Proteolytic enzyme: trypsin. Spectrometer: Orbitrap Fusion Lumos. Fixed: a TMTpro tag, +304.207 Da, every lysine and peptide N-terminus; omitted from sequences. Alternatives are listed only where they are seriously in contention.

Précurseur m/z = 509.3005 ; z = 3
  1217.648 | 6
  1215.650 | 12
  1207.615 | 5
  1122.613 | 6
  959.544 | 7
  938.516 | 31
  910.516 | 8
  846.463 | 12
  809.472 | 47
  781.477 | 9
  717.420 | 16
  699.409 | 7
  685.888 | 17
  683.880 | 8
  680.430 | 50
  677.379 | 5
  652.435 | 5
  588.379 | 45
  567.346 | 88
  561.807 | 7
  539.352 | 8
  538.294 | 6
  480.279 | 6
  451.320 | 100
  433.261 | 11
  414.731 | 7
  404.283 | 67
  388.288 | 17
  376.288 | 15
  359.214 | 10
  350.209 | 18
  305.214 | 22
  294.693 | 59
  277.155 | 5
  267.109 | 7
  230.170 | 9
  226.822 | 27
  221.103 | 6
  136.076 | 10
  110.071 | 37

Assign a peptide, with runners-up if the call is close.
VYLEEHK
How sure: 99%

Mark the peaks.
451.320  y1
588.379  y2
294.693  y2 2+
717.420  y3
359.214  y3 2+
846.463  y4
959.544  y5
480.279  y5 2+
1122.613  y6
561.807  y6 2+
404.283  b1
567.346  b2
680.430  b3
809.472  b4
938.516  b5
538.294  b6 2+
699.409  y3-H2O
350.209  y3-H2O 2+
414.731  y4-H2O 2+
376.288  a1
539.352  a2
652.435  a3
781.477  a4
910.516  a5
267.109  int. EH
277.155  int. YL
110.071  imm H
136.076  imm Y
305.214  cleaved tag

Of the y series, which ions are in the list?
y1, y2, y3, y4, y5 and y6.

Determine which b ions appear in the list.
b1, b2, b3, b4, b5 and b6.

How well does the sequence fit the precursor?
Calculated m/z 509.3005 implies an error of 0.0 ppm.